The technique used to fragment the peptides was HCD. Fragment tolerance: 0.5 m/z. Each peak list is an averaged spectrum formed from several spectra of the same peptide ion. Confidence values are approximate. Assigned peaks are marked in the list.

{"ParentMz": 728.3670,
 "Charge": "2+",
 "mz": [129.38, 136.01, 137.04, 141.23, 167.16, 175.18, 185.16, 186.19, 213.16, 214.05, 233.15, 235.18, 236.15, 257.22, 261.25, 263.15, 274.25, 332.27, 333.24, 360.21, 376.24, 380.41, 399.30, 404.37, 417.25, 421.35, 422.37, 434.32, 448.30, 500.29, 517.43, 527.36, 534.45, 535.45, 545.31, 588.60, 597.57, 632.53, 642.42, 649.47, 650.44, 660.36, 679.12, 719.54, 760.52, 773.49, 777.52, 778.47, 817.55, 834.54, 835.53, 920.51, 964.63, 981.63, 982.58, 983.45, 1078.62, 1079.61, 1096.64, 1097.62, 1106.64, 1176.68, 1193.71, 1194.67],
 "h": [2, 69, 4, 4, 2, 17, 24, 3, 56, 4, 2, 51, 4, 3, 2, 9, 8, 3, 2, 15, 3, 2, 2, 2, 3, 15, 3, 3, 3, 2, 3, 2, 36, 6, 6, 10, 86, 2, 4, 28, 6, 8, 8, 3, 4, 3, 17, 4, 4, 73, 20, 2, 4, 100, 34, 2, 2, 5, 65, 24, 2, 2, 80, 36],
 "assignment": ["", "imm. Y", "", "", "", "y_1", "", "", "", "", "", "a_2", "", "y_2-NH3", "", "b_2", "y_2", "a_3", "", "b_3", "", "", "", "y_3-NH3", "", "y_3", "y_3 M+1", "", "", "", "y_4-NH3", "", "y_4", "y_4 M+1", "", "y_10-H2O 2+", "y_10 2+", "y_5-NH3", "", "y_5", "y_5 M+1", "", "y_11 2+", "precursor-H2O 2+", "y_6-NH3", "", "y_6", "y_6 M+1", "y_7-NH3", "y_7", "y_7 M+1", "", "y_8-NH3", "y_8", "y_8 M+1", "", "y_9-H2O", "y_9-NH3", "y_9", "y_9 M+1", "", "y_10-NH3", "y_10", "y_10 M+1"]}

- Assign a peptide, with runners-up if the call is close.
  VYPDFGQDLFVR
Certainty: 99%